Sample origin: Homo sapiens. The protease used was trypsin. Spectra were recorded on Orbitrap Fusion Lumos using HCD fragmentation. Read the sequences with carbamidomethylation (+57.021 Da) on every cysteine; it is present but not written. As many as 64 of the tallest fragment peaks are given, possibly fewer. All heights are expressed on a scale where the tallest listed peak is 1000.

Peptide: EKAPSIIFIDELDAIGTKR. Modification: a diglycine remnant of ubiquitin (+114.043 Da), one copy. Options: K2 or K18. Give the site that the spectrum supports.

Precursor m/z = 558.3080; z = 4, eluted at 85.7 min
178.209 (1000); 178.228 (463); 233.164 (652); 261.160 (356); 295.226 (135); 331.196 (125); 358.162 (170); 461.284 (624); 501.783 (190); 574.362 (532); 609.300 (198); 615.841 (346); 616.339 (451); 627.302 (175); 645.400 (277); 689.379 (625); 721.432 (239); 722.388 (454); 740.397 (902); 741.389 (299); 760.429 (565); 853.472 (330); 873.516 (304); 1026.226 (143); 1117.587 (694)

The signal assigned to y12^2 at 689.379, b6 at 740.397 and y10 at 1117.587 is compatible with K2 and not with K18. The site is K2: EK[GG]APSIIFIDELDAIGTKR.

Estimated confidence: firm, 99%
Peak annotations: 233.16 -> int IF-CO, 261.16 -> int IF, 358.16 -> int IDE, 461.28 -> y4, 501.78 -> y9^2, 574.36 -> y5, 609.30 -> b5-H2O, 615.84 -> y11^2, 616.34 -> y11^2+i, 627.30 -> b5, 645.40 -> y6, 689.38 -> y12^2, 722.39 -> b6-H2O, 740.40 -> b6, 760.43 -> y7, 853.47 -> b7, 873.52 -> y8, 1117.59 -> y10